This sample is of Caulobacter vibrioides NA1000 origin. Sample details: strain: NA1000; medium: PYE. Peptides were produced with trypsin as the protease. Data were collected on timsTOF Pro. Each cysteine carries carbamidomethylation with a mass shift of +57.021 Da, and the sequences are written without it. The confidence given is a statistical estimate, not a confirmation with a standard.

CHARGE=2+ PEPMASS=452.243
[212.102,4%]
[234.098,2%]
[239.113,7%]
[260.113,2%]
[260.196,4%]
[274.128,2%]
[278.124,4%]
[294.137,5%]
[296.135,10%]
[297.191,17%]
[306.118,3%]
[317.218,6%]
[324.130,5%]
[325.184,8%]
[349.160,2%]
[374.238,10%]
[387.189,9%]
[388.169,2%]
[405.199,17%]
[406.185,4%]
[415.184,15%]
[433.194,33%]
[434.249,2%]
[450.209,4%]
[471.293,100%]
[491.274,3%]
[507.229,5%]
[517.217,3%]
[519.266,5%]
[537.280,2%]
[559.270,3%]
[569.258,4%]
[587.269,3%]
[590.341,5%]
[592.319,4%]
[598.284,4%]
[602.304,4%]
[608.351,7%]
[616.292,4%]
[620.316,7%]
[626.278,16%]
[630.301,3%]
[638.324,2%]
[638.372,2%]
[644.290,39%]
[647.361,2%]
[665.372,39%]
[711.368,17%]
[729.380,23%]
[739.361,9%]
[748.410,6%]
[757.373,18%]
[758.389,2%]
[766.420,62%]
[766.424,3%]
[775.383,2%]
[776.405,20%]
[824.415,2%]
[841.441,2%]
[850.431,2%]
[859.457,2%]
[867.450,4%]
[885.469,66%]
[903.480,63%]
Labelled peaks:
mz,ion
212.10,int(PGG)
239.11,b_2
260.20,y_2
278.12,b_3-H2O
294.14,b_6(2+)
296.14,b_3
317.22,y_3
325.18,int(PGGI)
349.16,int(GHPG)
374.24,y_4
405.20,a_4
415.18,b_4-H2O
433.19,b_4
471.29,y_5
559.27,a_6
569.26,b_6-H2O
587.27,b_6
608.35,y_6
616.29,a_7
626.28,b_7-H2O
644.29,b_7
665.37,y_7
729.38,a_8
739.36,b_8-H2O
748.41,y_8-H2O
757.37,b_8
766.42,y_8
903.48,parent
Matches:
- HTGHPGGIK, high
Mods: none
Calculated monoisotopic mass: 902.4722 Da
Share of listed intensity explained: 70%
Bonds covered: 8 of 8
Protein match: Large ribosomal subunit protein uL13 (rplM, A0A0H3C7X8)
Position in protein: 79-87